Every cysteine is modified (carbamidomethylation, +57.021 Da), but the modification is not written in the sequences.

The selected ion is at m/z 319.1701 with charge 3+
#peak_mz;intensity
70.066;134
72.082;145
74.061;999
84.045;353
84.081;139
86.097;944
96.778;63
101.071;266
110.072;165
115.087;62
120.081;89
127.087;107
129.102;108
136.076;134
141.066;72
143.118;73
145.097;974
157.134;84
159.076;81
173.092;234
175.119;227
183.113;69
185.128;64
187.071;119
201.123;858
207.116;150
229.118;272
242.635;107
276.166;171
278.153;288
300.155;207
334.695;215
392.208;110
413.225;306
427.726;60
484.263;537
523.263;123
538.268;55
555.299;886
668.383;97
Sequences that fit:
1. TADLAAHTR 99%
Mods: none
Elemental formula: C39H66N14O14
Intensity explained: 81%
Observed mass: 954.488 Da
Residues the ladder does not order: none
Peak assignments:
y1+ +R	175.119
y2+ +T	276.166
y3+ +H	413.225
y3++	207.116
y4+ +A	484.263
y4++	242.635
y5+ +A	555.299
y5++	278.153
y6+ +L	668.383
y6++	334.695
y7++ +D	392.208
y8++ +A	427.726
b2+ +TA	173.092
y5-NH3+	538.268
a1+	74.061
a2+	145.097
int(LA-CO)	157.134
int(AD-CO)	159.076
int(LA)	185.128
int(AD)	187.071
int(DL-CO)	201.123
int(DL)	229.118
int(ADL)	300.155
imm L/I	86.097
imm H	110.072

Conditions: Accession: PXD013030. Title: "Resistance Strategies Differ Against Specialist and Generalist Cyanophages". Recorded for this sample: organism: Synechococcus; treatment: cyanophage infection. Digested with trypsin. Note that the data were acquired on Q Exactive with HCD fragmentation.